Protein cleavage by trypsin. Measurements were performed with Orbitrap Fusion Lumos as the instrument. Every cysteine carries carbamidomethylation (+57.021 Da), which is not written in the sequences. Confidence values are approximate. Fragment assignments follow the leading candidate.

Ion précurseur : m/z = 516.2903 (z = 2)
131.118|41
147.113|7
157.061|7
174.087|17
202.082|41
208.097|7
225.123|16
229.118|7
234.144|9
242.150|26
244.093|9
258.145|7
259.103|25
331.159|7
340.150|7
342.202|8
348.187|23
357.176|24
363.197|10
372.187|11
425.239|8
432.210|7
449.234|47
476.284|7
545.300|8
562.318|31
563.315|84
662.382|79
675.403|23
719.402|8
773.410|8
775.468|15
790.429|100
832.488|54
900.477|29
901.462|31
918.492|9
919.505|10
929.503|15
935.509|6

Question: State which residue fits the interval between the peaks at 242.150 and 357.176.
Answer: gap=115.026; residue=aspartate (D); residue mass=115.027

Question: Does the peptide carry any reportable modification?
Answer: None.

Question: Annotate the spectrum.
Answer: 790.429 [y7]; 449.234 [y4]; 202.082 [internal NS]; 562.318 [y5]; 901.462 [y8-NH3]; 900.477 [y8-H2O]; 242.150 [b2]; 357.176 [b3]; 675.403 [y6]; 348.187 [y3]; 174.087 [internal NS-CO]; 225.123 [y4++]; 234.144 [y2]; 918.492 [y8]; 244.093 [internal QD]; 773.410 [y7-NH3]; 342.202 [internal DIL]; 229.118 [internal DI]; 331.159 [y3-NH3]; 147.113 [y1]; 432.210 [y4-NH3]; 340.150 [b3-NH3]

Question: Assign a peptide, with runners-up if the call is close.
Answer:
#1 LQDILTNSK (0.99)

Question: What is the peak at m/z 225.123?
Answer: Identity of m/z 225.123: y4++ - the last 4 residues (TNSK), charge 2+.

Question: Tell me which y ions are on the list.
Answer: y1, y2, y3, y4, y5, y6, y7 and y8.

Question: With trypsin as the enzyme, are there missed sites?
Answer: None present.

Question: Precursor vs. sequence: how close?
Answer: Theory gives m/z 516.2902; the error is then +0.2 ppm.